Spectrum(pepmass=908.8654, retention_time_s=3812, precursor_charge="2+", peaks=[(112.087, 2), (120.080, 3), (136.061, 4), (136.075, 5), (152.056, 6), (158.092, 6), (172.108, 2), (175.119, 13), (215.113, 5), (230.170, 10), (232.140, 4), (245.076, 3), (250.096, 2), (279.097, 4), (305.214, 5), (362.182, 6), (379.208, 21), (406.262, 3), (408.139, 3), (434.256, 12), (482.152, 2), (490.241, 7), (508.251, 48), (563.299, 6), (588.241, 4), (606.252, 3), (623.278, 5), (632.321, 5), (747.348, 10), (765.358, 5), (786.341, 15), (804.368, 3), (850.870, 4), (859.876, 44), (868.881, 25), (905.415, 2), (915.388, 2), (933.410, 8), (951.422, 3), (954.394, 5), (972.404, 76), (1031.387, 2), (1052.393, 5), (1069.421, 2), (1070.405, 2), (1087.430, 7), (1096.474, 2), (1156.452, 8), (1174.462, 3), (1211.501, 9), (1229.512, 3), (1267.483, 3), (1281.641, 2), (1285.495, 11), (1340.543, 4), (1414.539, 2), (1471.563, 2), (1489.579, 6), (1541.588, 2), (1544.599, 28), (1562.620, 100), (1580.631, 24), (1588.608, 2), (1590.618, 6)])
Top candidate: (+304.21)-EES(+79.97)DGEYDEFGR, 0.99
Mass error: +0.1 ppm; Share of listed intensity explained: 60%; Bonds covered: 11 of 11; Source protein: Zinc finger Ran-binding domain-containing protein 2 (Zranb2, Q9R020); Protein positions: 118-129; Taxon: Mus musculus; Order not shown by the fragments: none
Matched peaks:
* 112.087 = immonium R-NH3
* 120.080 = immonium F
* 136.075 = immonium Y
* 158.092 = y1-NH3
* 175.119 = y1
* 215.113 = y2-NH3
* 232.140 = y2
* 245.076 = int DE
* 279.097 = int YD
* 305.214 = whole tag
* 362.182 = y3-NH3
* 379.208 = y3
* 406.262 = a1
* 408.139 = int EYD
* 434.256 = b1
* 490.241 = y4-H2O
* 508.251 = y4
* 563.299 = b2
* 606.252 = y5-NH3
* 623.278 = y5
* 632.321 = b3-H3PO4
* 747.348 = b4-H3PO4
* 786.341 = y6
* 804.368 = b5-H3PO4
* 859.876 = precursor-H3PO4++
* 915.388 = y7
* 933.410 = b6-H3PO4
* 954.394 = y8-H2O
* 972.404 = y8
* 1031.387 = b6
* 1069.421 = y9-H2O
* 1070.405 = y9-NH3
* 1087.430 = y9
* 1096.474 = b7-H3PO4
* 1156.452 = y10-H3PO4
* 1211.501 = b8-H3PO4
* 1285.495 = y11-H3PO4
* 1340.543 = b9-H3PO4

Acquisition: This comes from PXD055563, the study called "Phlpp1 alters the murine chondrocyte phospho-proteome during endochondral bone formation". Organism(s): Mus musculus. Conditions of this sample: material: chondrocytes; extract: phosphopeptide enriched (Fe-NTA); fraction: 06. Digested with trypsin. Acquisition instrument: Orbitrap Fusion Lumos.